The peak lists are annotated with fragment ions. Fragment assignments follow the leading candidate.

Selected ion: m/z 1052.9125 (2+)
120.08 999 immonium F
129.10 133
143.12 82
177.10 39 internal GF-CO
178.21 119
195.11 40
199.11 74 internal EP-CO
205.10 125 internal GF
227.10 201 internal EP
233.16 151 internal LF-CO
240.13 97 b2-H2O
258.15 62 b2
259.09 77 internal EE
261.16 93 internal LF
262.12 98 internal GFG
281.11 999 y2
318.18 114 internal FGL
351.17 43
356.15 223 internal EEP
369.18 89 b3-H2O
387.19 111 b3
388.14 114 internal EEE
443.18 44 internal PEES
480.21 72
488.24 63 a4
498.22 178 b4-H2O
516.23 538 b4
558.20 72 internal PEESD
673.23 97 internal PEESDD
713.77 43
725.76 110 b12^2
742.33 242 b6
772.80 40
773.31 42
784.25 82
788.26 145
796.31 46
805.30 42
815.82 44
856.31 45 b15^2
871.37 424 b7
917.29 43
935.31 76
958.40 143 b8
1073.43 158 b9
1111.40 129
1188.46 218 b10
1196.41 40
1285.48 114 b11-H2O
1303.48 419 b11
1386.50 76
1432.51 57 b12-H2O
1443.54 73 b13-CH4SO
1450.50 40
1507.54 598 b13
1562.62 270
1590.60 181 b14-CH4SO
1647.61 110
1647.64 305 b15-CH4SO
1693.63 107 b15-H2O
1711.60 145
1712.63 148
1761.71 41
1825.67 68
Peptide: KEEEPEESDDDM(+15.99)GFGLFD - 99%
Mods: oxidation on M12
Theoretical neutral mass: 2103.8103 Da
Bond coverage: 13 of 17
Neutral mass: 2103.810 Da

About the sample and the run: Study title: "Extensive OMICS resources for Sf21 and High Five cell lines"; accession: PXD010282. Species in the dataset: Spodoptera frugiperda and Trichoplusia ni. Recorded for this sample: strain: High Five; material: cells; extract: tryptic peptides, high pH reversed-phase prefractionated; method: MaxQuant Andromeda peak list, HCD FTMS. For digestion, trypsin was used. Note that fragments of known charge are reported as if singly charged.